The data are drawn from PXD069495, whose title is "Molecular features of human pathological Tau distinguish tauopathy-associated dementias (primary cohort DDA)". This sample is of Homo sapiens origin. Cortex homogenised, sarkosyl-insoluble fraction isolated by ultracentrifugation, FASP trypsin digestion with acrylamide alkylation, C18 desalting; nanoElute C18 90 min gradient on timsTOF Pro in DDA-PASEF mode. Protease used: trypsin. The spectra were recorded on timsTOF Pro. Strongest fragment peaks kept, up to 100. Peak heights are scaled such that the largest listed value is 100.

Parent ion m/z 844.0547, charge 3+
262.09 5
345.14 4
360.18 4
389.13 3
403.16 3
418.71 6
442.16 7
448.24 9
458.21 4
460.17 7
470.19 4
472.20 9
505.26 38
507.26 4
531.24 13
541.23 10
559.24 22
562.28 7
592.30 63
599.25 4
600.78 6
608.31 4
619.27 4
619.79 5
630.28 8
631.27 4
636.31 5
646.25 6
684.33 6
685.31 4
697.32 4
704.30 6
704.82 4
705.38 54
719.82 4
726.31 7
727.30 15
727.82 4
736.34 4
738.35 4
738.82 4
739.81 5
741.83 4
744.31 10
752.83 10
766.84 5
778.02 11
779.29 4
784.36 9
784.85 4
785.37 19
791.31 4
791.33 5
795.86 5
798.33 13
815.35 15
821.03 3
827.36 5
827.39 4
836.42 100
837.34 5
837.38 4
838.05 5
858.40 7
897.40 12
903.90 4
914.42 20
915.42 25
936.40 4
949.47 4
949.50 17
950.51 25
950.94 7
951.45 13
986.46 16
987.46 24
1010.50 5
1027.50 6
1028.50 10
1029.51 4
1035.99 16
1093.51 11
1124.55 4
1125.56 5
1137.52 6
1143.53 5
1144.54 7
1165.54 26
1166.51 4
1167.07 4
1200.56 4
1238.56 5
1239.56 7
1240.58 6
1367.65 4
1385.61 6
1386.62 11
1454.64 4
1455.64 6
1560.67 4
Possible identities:
* AEGSDVANAVLDGADC(pam)IMLSGETAK with a sodium ion in place of a proton (+21.982 Da); the site is not settled (90%)
From protein: Pyruvate kinase PKM (PKM, P14618); Taxon: Homo sapiens; Precursor neutral mass: 2529.142 Da
Ion assignments: 448.24: y4+ | 505.26: y5+ | 592.30: y6+ | 705.38: y7+ | 836.42: y8+ | 418.71: y8++ | 949.50: y9+ | 562.28: y10++ | 1238.56: y11+ | 619.79: y11++ | 858.40: y16++ | 950.94: y18++ | 986.46: y19++ | 1035.99: y20++ | 1093.51: y21++ | 1165.54: y23++ | 345.14: b4+ | 460.17: b5+ | 559.24: b6+ | 630.28: b7+ | 744.31: b8+ | 815.35: b9+ | 914.42: b10+ | 1027.50: b11+ | 442.16: b5-H2O+ | 541.23: b6-H2O+ | 726.31: b8-H2O+ | 727.30: b8-NH3+ | 798.33: b9-NH3+ | 897.40: b10-NH3+ | 531.24: a6+ | 838.05: precursor-H2O+++ | 951.45: y18++ isotope | 1239.56: y11+ isotope